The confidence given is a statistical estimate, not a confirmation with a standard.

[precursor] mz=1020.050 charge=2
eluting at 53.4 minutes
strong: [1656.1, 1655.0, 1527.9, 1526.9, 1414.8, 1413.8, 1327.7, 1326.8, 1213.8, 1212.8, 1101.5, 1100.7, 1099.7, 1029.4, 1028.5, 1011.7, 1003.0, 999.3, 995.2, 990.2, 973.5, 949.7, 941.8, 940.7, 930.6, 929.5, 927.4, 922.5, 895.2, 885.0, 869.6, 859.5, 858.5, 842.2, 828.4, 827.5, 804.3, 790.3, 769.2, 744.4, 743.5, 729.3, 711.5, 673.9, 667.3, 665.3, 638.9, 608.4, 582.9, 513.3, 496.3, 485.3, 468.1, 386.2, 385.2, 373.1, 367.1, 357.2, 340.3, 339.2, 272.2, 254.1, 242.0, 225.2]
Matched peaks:
ion	m/z
y3	373.1
y7	743.5
y8	858.5
y9	929.5
y10	1028.5
y11	1099.7
y12	1212.8
y13	1326.8
y14	1413.8
y15	1526.9
y16	1655.0
y16^2+	828.4
b3	272.2
b4	385.2
b5	513.3
b8	827.5
b9	940.7
b3-H2O	254.1
b5-NH3	496.3
b6-H2O	608.4
b9-H2O	922.5
a5	485.3
b9 isotope	941.8
y10 isotope	1029.4
y12 isotope	1213.8
y13 isotope	1327.7
Sequence: EAAIQLSNIAVADANGKPTR
Posterior probability: 0.99
Elemental formula: C86H147N27O30; Calculated monoisotopic mass: 2038.0807 Da; Share of listed intensity explained: 45%; Source protein: Large ribosomal subunit protein uL24 (rplX, A9W4S9); Observed mass: 2038.085 Da

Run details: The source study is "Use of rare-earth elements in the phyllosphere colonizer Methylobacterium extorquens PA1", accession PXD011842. The sample was taken from Methylorubrum extorquens PA1. Conditions of this sample: strain: PA1; material: bacterial cells; setting: in planta (Arabidopsis thaliana phyllosphere). Proteolysis: trypsin. Measured on Orbitrap Fusion (HCD). The fragment scans are low resolution (about ±0.5 m/z).